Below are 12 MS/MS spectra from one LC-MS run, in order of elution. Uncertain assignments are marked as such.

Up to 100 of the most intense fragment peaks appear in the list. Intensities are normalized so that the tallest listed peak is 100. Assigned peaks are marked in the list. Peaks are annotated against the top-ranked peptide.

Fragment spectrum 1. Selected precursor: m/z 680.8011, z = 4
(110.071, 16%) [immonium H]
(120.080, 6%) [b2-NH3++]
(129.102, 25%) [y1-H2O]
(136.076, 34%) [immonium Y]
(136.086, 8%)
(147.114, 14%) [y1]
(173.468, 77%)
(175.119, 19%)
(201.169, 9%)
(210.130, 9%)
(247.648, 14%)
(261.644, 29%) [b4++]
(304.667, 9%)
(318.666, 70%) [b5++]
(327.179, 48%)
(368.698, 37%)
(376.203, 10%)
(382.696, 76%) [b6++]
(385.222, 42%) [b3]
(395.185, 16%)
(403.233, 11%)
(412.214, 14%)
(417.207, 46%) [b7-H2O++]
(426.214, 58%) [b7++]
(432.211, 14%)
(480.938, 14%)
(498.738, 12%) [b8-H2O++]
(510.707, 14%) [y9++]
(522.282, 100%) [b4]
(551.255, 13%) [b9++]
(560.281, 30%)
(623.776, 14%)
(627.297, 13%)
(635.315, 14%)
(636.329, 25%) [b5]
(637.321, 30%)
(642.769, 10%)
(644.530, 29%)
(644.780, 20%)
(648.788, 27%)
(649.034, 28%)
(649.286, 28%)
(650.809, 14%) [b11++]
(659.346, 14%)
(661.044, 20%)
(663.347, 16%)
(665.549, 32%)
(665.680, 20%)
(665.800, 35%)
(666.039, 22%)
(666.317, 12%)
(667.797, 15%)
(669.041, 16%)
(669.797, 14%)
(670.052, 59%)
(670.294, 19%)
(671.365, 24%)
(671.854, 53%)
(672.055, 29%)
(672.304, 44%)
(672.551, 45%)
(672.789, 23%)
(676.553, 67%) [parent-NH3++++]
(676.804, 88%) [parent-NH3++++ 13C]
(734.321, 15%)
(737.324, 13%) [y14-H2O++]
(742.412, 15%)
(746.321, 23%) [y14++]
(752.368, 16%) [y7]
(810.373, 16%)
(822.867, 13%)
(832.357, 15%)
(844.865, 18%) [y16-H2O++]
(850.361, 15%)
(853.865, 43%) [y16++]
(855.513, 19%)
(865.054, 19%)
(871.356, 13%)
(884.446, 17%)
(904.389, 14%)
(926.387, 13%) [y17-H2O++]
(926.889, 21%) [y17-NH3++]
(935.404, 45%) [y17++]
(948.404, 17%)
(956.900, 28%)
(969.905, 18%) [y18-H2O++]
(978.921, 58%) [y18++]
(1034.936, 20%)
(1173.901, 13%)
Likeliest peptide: RVEHNQSYSQAGITETEWTSGSSK, carrying a calcium ion in place of two protons (+37.947 Da) at an undetermined site
Certainty: 90%
Other possibilities: n/a

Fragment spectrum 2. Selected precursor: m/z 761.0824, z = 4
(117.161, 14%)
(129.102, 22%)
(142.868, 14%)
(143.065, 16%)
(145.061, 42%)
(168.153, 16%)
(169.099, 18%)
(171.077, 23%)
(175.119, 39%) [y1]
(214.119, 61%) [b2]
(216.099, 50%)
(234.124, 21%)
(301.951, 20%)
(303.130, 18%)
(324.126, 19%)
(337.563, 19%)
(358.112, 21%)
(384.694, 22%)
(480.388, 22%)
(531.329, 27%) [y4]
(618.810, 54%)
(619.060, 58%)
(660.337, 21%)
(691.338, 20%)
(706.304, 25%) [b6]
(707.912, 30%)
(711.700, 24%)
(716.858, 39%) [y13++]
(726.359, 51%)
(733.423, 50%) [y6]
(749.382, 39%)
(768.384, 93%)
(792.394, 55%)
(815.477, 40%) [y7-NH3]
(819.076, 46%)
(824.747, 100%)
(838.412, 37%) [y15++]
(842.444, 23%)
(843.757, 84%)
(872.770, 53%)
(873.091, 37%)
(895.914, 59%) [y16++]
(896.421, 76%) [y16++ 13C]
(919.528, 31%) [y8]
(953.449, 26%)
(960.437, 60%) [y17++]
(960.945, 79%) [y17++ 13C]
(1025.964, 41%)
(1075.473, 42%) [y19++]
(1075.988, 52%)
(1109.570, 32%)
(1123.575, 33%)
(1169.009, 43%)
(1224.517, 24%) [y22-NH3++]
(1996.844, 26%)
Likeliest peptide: VNFSEEGETEEDDQDSSHSSVTTVK(cm)AR
Certainty: 35%
Other possibilities: n/a

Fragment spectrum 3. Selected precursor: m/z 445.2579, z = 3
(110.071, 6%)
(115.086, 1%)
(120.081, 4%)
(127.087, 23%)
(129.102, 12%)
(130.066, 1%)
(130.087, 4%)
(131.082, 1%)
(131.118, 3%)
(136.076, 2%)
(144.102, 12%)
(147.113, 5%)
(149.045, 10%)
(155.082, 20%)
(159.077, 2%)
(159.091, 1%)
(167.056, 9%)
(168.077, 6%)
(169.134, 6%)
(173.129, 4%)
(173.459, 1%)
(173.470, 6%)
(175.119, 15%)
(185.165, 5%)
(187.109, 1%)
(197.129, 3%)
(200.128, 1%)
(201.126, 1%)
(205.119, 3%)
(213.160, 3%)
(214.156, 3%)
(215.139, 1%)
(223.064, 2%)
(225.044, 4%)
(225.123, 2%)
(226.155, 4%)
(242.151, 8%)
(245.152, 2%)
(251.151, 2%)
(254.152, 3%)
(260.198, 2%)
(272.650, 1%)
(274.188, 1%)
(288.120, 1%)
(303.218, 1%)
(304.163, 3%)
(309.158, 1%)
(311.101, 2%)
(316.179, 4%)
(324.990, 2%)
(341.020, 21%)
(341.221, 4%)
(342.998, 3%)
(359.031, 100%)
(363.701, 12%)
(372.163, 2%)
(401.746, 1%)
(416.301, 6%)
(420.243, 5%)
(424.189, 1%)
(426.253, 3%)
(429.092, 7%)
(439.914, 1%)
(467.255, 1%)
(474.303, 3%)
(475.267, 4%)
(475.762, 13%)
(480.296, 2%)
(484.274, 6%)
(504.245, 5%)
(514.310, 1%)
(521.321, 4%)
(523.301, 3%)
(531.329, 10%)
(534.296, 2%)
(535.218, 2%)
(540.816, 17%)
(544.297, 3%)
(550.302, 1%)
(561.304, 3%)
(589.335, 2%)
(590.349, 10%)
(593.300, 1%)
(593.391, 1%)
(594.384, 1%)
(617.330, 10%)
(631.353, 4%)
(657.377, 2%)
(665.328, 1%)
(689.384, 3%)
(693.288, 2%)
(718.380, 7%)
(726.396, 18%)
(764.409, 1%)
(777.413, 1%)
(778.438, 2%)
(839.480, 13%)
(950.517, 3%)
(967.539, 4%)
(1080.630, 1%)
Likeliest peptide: unknown

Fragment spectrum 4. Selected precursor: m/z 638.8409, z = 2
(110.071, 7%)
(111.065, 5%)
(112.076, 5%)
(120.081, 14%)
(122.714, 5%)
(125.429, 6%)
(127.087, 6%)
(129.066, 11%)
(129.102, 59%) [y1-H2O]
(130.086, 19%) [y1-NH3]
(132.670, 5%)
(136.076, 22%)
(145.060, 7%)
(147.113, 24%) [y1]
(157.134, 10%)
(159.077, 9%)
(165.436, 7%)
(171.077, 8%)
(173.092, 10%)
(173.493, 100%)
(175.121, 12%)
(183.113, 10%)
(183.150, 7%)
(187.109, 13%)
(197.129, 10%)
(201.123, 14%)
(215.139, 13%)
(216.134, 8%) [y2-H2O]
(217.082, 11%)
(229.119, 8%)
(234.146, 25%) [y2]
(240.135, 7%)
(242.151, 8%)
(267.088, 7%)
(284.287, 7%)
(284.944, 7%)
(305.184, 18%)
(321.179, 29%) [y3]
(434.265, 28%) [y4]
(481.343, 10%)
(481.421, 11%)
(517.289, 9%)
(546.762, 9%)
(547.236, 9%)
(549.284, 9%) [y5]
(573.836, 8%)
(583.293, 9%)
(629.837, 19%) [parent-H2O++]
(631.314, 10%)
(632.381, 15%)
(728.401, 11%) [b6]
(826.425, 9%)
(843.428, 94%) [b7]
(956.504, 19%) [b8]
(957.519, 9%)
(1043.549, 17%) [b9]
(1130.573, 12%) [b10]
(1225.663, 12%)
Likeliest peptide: (fo)-RTELSIDISSK
Certainty: 35%
Other possibilities: RTELS(fo)IDISSK - 25%; RT(fo)ELSIDISSK - 10%

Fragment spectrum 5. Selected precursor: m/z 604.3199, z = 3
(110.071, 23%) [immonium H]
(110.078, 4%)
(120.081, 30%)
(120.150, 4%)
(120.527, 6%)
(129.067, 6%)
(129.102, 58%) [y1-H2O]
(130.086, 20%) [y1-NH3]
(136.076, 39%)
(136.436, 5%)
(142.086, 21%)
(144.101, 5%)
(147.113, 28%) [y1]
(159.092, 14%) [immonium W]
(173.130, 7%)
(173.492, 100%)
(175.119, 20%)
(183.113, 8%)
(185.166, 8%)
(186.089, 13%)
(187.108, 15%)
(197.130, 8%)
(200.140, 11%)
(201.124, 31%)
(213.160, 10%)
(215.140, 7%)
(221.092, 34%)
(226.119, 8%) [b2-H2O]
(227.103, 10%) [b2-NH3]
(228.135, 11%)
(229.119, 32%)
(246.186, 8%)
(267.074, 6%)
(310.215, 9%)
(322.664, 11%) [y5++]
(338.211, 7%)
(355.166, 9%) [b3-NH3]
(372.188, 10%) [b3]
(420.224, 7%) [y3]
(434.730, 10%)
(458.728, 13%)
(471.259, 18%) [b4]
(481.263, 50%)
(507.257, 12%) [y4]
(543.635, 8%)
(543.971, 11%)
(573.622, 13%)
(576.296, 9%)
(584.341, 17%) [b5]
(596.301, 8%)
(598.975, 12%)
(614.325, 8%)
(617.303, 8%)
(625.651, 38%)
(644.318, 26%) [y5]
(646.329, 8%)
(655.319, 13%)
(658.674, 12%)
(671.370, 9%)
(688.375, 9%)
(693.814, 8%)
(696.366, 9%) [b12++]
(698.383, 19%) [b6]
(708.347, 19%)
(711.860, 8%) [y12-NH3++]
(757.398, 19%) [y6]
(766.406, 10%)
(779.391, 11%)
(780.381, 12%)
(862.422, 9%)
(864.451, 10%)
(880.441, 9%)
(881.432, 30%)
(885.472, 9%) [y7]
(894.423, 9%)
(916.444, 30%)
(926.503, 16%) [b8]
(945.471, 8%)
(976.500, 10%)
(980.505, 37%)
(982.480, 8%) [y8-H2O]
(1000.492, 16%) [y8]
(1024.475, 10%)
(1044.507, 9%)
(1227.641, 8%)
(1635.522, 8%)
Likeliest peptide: K(cm)GQVINLDQLHSSWK
Certainty: 75%
Other possibilities: n/a

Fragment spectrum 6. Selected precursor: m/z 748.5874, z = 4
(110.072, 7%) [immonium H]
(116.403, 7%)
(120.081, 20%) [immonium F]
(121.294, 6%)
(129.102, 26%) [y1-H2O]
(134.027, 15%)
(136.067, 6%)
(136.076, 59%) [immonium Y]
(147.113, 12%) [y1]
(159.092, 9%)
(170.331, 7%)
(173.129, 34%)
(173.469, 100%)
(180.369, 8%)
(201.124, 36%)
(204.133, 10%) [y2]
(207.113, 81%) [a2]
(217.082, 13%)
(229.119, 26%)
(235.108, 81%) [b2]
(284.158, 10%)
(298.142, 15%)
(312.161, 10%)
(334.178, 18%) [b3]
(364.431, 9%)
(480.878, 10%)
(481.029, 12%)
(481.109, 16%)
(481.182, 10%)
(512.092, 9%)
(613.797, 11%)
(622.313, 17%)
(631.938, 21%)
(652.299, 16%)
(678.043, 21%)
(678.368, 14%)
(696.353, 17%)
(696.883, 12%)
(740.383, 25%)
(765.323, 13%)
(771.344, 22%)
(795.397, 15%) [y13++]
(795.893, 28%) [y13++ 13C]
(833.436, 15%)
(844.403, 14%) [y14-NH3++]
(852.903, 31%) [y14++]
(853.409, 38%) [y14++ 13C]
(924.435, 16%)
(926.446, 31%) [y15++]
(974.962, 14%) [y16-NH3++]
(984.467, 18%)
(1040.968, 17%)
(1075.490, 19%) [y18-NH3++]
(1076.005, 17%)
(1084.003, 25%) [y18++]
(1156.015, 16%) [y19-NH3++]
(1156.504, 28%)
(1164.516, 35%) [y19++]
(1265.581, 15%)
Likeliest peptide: AYVESIC(cm)SNNFDSFLHETHENKYGK picked at isotope +1
Certainty: 90%
Other possibilities: n/a

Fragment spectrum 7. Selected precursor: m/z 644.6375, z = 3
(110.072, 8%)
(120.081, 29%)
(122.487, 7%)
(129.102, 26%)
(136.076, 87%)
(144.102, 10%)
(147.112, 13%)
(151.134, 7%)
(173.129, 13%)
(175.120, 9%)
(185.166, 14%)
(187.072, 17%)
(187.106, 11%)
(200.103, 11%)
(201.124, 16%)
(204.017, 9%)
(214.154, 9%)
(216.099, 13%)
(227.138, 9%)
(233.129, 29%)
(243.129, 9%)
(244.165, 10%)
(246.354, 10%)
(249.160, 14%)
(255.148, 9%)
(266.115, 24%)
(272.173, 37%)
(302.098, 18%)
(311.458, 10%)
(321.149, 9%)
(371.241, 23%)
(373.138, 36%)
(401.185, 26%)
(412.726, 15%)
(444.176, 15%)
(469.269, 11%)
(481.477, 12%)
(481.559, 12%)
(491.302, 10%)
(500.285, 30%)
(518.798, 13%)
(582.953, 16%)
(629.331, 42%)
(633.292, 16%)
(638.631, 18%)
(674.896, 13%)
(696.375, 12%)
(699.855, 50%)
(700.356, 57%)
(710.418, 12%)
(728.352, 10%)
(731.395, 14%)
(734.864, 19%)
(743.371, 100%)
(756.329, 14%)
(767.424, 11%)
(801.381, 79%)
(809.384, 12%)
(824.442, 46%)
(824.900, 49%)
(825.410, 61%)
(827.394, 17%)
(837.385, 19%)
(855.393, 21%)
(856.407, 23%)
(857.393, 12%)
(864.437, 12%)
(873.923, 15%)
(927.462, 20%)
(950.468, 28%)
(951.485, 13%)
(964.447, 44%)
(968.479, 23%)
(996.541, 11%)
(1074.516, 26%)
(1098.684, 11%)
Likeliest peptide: no confident match

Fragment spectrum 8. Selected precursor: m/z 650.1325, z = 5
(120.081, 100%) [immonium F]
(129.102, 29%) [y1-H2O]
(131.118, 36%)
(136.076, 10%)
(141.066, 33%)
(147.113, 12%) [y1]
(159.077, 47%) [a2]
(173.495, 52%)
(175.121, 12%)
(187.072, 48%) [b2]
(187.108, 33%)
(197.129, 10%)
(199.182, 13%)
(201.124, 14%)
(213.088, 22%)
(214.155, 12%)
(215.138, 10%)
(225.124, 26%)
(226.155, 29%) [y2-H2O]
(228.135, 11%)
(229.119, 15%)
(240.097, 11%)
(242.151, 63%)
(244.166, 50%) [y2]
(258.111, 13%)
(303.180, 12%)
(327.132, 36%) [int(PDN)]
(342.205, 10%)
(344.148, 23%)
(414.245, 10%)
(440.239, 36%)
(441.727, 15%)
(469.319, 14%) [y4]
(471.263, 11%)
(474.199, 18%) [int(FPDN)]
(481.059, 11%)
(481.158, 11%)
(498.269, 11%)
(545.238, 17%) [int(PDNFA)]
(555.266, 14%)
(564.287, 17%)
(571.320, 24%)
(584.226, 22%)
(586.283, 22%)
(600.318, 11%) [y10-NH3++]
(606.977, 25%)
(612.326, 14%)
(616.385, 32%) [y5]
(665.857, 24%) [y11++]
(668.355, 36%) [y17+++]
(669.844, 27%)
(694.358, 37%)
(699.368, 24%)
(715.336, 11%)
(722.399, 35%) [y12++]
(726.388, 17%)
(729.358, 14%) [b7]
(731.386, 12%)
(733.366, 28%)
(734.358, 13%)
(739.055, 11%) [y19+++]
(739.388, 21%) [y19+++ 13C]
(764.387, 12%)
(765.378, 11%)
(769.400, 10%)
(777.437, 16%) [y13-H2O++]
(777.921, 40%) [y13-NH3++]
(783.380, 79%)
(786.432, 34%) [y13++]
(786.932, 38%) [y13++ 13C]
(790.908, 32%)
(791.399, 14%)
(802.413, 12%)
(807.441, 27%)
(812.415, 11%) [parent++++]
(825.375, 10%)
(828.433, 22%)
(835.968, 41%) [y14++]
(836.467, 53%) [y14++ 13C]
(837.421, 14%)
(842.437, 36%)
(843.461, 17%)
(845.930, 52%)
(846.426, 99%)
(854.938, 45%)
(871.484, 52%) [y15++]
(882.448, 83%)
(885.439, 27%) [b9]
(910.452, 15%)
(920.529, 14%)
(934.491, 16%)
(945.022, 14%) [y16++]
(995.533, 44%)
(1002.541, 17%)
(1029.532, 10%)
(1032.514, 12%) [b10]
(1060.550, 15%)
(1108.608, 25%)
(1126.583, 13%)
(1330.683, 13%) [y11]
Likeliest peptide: GELN(deam)GKEGVFPDNFAVQINELDKDFPKPK
Certainty: 90%
Other possibilities: n/a

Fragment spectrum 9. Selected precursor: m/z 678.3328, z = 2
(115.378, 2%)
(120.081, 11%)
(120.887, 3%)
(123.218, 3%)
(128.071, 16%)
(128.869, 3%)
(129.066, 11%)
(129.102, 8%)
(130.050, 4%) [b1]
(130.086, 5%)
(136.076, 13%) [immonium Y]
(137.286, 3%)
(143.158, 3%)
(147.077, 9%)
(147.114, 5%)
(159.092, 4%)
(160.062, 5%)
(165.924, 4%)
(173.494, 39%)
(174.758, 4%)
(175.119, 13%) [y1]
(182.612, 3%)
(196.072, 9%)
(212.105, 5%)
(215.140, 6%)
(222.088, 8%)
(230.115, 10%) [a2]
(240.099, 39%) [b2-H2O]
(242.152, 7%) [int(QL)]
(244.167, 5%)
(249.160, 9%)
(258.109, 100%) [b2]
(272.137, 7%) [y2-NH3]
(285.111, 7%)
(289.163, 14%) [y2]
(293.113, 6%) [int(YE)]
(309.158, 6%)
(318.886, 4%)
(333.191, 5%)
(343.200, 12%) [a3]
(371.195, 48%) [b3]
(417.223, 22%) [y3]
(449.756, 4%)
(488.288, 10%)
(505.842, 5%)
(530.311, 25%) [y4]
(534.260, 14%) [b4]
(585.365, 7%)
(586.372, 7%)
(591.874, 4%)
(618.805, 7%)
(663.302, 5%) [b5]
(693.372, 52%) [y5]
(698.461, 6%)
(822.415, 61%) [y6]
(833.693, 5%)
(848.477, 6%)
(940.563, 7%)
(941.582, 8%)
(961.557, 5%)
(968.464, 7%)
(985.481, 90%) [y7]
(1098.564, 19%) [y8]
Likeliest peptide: (fo)-TQLYEYLQNR
Certainty: 90%
Other possibilities: n/a

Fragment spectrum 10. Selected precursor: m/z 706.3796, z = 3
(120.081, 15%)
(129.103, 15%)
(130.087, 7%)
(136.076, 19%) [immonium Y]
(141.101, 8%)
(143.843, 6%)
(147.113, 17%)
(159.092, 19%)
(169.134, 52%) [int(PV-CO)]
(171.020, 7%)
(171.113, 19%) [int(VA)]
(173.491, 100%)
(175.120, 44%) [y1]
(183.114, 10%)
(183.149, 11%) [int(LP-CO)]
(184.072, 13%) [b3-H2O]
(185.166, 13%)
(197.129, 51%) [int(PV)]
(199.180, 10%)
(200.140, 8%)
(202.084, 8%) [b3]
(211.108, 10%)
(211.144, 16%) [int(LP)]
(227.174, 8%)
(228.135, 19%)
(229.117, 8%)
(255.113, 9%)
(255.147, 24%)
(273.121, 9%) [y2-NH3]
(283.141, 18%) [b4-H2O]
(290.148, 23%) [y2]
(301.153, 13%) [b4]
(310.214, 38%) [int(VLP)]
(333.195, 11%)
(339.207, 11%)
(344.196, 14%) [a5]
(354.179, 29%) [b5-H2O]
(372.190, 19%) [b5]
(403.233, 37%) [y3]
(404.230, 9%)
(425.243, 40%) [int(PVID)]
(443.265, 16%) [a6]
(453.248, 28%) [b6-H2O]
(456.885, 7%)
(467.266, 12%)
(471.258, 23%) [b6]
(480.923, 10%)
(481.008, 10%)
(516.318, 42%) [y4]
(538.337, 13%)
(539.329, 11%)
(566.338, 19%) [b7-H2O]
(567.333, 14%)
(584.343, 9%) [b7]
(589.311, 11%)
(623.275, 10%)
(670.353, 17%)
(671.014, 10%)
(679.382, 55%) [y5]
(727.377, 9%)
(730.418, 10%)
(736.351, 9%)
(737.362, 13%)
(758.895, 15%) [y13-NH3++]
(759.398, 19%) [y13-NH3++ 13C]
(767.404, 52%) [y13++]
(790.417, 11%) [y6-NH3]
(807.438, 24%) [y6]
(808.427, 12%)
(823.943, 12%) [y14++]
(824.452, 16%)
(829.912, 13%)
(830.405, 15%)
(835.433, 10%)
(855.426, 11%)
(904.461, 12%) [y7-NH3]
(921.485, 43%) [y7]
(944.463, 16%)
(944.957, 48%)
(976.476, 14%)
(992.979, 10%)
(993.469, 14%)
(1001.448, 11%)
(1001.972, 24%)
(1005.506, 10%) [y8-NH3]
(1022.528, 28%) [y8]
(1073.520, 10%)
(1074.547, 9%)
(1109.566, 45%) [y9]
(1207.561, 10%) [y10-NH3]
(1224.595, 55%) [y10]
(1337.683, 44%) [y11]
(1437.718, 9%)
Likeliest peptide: GGSVAVLPVIDSTNQYLLDR
Certainty: 99%
Other possibilities: n/a

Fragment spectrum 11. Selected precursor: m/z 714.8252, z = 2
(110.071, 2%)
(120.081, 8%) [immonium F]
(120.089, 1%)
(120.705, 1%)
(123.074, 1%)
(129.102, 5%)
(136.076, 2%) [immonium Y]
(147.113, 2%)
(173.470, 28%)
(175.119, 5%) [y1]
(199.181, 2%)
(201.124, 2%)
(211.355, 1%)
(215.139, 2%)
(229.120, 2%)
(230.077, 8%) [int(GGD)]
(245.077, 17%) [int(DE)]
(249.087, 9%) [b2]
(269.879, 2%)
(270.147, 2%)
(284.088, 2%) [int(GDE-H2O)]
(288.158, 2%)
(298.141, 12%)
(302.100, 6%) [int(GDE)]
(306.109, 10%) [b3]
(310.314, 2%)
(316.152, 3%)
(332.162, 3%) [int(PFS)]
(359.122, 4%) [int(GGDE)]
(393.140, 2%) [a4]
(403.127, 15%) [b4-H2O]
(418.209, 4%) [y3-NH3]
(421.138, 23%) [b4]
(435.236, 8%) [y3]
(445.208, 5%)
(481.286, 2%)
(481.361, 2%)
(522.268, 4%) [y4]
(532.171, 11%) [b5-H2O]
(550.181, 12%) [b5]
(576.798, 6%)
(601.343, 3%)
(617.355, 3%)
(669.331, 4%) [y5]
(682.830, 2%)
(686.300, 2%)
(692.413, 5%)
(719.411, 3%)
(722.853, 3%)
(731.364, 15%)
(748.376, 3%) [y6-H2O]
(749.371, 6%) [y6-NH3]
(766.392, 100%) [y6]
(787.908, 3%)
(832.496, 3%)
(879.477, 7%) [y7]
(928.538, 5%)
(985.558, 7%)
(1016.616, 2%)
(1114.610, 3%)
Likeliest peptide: (fo)-YGGDEIPFSPYR
Certainty: 90%
Other possibilities: n/a

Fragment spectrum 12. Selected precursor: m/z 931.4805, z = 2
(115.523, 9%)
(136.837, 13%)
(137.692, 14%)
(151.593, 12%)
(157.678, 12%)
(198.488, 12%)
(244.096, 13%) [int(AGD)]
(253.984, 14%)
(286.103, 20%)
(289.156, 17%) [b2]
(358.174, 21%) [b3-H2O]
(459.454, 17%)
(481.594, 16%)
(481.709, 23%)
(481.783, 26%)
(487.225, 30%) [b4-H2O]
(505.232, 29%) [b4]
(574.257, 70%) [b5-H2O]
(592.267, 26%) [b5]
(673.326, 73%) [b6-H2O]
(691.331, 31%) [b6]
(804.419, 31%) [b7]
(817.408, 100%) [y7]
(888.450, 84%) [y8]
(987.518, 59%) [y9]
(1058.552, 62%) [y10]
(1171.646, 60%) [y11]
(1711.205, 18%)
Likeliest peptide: (fo)-FLSESVLAVAGDEEVIR
Certainty: 90%
Other possibilities: n/a

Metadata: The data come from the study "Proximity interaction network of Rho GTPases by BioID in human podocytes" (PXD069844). This one is from Homo sapiens. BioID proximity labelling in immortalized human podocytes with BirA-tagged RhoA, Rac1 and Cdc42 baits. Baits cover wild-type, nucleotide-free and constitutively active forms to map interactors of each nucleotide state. The sample: material: immortalized podocytes, streptavidin pulldown; treatment: BioID bait Cdc42; genotype: wild type. Digestion was done with trypsin. Spectra from Orbitrap Fusion.